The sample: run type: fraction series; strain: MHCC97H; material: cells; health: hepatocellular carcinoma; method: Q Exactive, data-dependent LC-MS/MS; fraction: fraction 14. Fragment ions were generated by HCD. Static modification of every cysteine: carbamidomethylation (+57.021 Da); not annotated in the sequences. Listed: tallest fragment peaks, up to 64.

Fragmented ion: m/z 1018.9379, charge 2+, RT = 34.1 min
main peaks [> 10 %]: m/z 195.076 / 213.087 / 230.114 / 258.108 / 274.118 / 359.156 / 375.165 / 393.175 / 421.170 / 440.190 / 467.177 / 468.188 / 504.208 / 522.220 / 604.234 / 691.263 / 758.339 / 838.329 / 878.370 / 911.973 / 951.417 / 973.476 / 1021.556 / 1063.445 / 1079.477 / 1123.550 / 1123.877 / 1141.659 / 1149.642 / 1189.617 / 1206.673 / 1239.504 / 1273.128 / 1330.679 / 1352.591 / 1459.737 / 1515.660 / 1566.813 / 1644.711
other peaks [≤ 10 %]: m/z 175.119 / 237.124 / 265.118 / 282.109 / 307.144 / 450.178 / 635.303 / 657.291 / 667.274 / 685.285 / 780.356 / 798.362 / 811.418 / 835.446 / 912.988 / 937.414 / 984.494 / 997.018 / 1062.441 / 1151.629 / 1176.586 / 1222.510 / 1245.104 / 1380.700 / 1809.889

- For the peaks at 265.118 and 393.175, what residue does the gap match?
  Observed 128.057, residue mass 128.059, matched to glutamine (Q).

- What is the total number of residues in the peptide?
  The peptide is 15 residues long.

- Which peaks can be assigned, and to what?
  y2 +CK = 307.144; y3 +C = 467.177; y4 +H = 604.234; y5 +S = 691.263; y6 +F = 838.329; y7 +I = 951.417; y8 +Q = 1079.477; y9 +C = 1239.504; y10 +I = 1352.591; y11 +Y = 1515.660; y11(2+) = 758.339; y12 +E = 1644.711; y14(2+) +TQ = 937.414; b2 +YT = 265.118; b3 +Q = 393.175; b4 +E = 522.220; b5 +Y = 685.285; b6 +I = 798.362; y8-17 = 1062.441; y13-17(2+) = 878.370; b3-18 = 375.165; b4-18 = 504.208; b5-18 = 667.274; b6-18 = 780.356; a2 = 237.124; a5 = 657.291; int(TQ) = 230.114; int(QE) = 258.108; int(TQE) = 359.156; int(QEY) = 421.170

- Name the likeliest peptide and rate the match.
  YTQEYICQIFSHCCK, 0.99

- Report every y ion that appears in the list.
  y2, y3, y4, y5, y6, y7, y8, y9, y10, y11, y12 and y14.

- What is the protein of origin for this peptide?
  Armadillo repeat-containing protein 8 (ARMC8, Q8IUR7), residues 162 to 176.

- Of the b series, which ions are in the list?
  b2, b3, b4, b5 and b6.